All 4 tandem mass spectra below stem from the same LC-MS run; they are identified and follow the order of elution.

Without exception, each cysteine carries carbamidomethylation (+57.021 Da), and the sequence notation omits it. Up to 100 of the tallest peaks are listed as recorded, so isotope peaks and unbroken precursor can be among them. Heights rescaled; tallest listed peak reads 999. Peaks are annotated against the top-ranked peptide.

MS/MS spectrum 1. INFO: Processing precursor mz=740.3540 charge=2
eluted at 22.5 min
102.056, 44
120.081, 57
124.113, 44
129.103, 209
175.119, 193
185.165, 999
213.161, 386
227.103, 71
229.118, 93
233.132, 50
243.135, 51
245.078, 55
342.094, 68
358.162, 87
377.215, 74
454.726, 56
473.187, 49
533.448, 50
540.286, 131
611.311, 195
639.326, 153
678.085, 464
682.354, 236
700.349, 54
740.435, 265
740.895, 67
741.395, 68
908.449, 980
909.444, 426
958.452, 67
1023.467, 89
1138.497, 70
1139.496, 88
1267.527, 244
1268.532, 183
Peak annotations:
m/z 102.056: imm E
m/z 175.119: y1+
m/z 185.165: a2+
m/z 213.161: b2+
m/z 227.103: int. PE
m/z 243.135: int. LE
m/z 245.078: int. ED
m/z 358.162: int. LED
m/z 377.215: y3+
m/z 454.726: y8++
m/z 473.187: int. LEDD
m/z 540.286: y4+
m/z 611.311: y5+
m/z 682.354: y6+
m/z 908.449: y8+
m/z 1023.467: y9+
m/z 1138.497: y10+
m/z 1139.496: y10+ M+1
m/z 1267.527: y11+
m/z 1268.532: y11+ M+1
Candidate peptides:
1) VLEDDPEAAYTTR (prob. 99%)

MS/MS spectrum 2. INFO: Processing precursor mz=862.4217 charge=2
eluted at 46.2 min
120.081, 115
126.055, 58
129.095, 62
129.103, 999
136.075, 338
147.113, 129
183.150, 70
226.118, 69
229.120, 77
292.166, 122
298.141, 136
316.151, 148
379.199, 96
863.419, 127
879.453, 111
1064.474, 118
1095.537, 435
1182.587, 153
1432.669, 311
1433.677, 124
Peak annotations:
m/z 129.103: y1-H2O+
m/z 136.075: imm Y
m/z 147.113: y1+
m/z 292.166: b2+
m/z 379.199: b3+
m/z 1095.537: y9+
m/z 1432.669: y12+
m/z 1433.677: y12+ M+1
Candidate peptides:
1) YKSYSPYDMLESIK (prob. 90%)

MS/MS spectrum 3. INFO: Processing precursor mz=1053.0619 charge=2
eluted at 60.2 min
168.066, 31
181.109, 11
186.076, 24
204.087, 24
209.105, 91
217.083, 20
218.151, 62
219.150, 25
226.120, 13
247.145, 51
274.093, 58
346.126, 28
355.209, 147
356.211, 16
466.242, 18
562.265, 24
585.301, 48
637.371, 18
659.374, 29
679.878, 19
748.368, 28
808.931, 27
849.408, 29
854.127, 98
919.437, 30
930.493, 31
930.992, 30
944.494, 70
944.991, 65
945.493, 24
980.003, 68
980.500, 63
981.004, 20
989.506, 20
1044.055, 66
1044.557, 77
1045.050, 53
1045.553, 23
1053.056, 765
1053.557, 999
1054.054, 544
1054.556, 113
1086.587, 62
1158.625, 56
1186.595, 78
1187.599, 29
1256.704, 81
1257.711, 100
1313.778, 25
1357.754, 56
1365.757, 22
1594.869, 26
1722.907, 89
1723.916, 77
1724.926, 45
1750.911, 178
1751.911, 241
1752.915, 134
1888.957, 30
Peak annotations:
m/z 181.109: int. HA-CO
m/z 209.105: int. HA
m/z 218.151: y2+
m/z 219.150: a2+
m/z 247.145: b2+
m/z 355.209: y3+
m/z 356.211: y3+ M+1
m/z 466.242: y4-H2O+
m/z 585.301: y5+
m/z 748.368: y6+
m/z 808.931: y14++
m/z 849.408: y7+
m/z 944.494: b16++
m/z 944.991: b16++ M+1
m/z 945.493: b16++ M+2
m/z 980.003: b17++
m/z 980.500: b17++ M+1
m/z 981.004: b17++ M+2
m/z 1044.055: precursor-H2O++
m/z 1044.557: precursor-H2O++ M+1
m/z 1045.050: precursor-H2O++ M+2
m/z 1045.553: precursor-H2O++ M+3
m/z 1053.056: precursor++
m/z 1053.557: precursor++ M+1
m/z 1054.054: precursor++ M+2
m/z 1054.556: precursor++ M+3
m/z 1086.587: b9+
m/z 1256.704: b11+
m/z 1257.711: b11+ M+1
m/z 1357.754: b12+
m/z 1722.907: a15+
m/z 1723.916: a15+ M+1
m/z 1724.926: a15+ M+2
m/z 1750.911: b15+
m/z 1751.911: b15+ M+1
m/z 1752.915: b15+ M+2
Candidate peptides:
1) VFLENVIRDAVTYTEHAK (prob. 99%)

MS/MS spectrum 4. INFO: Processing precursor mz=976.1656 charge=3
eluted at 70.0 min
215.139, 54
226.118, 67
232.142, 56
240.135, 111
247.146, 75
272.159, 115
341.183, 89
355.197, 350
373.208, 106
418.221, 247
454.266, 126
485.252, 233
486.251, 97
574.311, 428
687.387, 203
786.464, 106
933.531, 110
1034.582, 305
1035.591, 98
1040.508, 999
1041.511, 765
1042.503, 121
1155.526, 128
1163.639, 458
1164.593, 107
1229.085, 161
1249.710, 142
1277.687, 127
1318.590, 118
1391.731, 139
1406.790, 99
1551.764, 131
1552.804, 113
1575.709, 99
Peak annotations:
m/z 215.139: int. LT
m/z 247.146: int. FV
m/z 272.159: b3+
m/z 355.197: b4-H2O+
m/z 373.208: b4+
m/z 454.266: b5-H2O+
m/z 485.252: y3+
m/z 486.251: y3+ M+1
m/z 1040.508: y8+
m/z 1041.511: y8+ M+1
m/z 1155.526: y9+
m/z 1318.590: y10+
m/z 1575.709: y12+
Candidate peptides:
1) SALTVQFVTGSFIEKYDPTIEDFYR (prob. 90%)

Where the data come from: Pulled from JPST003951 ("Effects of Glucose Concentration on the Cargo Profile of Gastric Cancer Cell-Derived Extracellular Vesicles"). The sample was sourced from Mus musculus. The study asks how glucose availability shapes the cargo of extracellular vesicles released by gastric cancer cells. GAN-KP mouse gastric cancer cells were cultured in normal glucose, high glucose or long-term high glucose (a model of chronic diabetes), and EVs from the conditioned media were profiled by proteomics and transcriptomics. Cleaved with trypsin. Spectra from Q Exactive.